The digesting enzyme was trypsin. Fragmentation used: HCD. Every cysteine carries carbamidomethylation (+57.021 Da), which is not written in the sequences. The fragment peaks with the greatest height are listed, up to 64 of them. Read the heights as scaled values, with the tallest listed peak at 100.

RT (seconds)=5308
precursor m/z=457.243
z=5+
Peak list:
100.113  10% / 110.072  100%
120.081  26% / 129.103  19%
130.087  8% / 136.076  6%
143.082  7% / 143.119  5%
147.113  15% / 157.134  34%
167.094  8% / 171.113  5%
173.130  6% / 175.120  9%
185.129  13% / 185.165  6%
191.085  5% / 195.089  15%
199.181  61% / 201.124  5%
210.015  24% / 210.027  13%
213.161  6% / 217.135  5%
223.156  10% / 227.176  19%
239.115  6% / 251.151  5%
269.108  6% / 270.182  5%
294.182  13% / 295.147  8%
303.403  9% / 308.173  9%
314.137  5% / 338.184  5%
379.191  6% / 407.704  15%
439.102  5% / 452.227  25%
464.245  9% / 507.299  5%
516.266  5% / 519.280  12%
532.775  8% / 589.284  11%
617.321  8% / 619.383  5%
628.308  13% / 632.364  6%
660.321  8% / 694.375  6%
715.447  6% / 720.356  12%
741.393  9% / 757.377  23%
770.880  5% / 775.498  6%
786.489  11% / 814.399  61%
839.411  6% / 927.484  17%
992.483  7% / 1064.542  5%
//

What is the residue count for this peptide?
Peptide length = 20 residues.

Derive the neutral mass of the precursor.
2281.179 Da = 5 × (m/z − 1.00728).

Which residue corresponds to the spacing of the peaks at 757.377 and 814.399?
The distance between the peaks is 57.022, which fits the residue mass of glycine (G), 57.021.

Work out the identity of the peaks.
175.120  y1
338.184  y2
452.227  y3
589.284  y4
295.147  y4++
660.321  y5
757.377  y6
379.191  y6++
814.399  y7
407.704  y7++
927.484  y8
464.245  y8++
1064.542  y9
532.775  y9++
720.356  y12++
770.880  y13++
839.411  y14++
227.176  b2
199.181  a2
143.119  internal-LG-CO
157.134  internal-LA-CO
167.094  internal-GH-CO
171.113  internal-LG
185.129  internal-LA
195.089  internal-GH
223.156  internal-HI-CO
239.115  internal-HT
251.151  internal-HI
269.108  internal-MH
308.173  internal-LGH
110.072  Imm-H
120.081  Imm-F
136.076  Imm-Y

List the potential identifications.
  LLALGHHTPFMHIGPAHNYR, probability 99%

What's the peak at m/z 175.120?
What appears at m/z 175.120 is y1, namely the last residue (R), charge 1+.

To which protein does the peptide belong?
Alpha-aminoadipic semialdehyde synthase, mitochondrial (BEST:CK02318, Q6NP53), residues 204 to 223 (other genes whose proteins hold it: 1).

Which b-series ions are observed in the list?
b2.

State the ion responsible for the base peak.
m/z 110.072 is identified as Imm-H, representing the immonium ion of histidine.